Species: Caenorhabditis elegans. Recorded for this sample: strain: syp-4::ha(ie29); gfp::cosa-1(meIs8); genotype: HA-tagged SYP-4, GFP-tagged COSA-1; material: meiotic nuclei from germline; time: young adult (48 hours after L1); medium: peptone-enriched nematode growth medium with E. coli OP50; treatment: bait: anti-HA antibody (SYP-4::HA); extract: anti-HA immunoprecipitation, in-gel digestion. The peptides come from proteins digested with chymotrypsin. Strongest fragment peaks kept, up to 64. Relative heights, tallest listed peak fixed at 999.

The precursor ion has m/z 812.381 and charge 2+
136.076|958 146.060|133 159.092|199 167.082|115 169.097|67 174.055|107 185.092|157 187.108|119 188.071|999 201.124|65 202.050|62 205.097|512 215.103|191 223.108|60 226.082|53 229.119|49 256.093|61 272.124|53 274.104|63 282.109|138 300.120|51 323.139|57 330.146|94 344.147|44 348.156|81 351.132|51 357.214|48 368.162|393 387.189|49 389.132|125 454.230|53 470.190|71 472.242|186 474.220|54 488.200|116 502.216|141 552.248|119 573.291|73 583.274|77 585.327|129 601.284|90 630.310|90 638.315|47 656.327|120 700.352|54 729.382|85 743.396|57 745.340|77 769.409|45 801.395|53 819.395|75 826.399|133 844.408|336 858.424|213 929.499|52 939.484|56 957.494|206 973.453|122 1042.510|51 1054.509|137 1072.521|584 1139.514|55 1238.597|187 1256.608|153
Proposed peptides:
1) VDGTDLKDIDPSYW (99%)
Modifications: none
Theoretical neutral mass: 1622.7464 Da
Bond coverage: 10 of 13
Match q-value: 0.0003
Protein: ABC transmembrane type-1 domain-containing protein (haf-3, O17895)
Species: Caenorhabditis elegans
Neutral mass: 1622.747 Da
Assigned peaks:
205.097,y1
368.162,y2
552.248,y4
215.103,b2
272.124,b3
488.200,b5
601.284,b6
729.382,b7
844.408,b8
957.494,b9
1072.521,b10
1256.608,b12
470.190,b5-H2O
583.274,b6-H2O
826.399,b8-H2O
939.484,b9-H2O
1054.509,b10-H2O
1238.597,b12-H2O
187.108,a2
573.291,a6
929.499,a9
167.082,internal PS-H2O
185.092,internal PS
201.124,internal DL-CO
229.119,internal DL
256.093,internal DGT-H2O
274.104,internal DGT
282.109,internal DPS-H2O
300.120,internal DPS
330.146,internal PSY-H2O
344.147,internal DID
348.156,internal PSY
357.214,internal DLK
387.189,internal GTDL
389.132,internal DGTD
472.242,internal DLKD
136.076,Y immonium
159.092,W immonium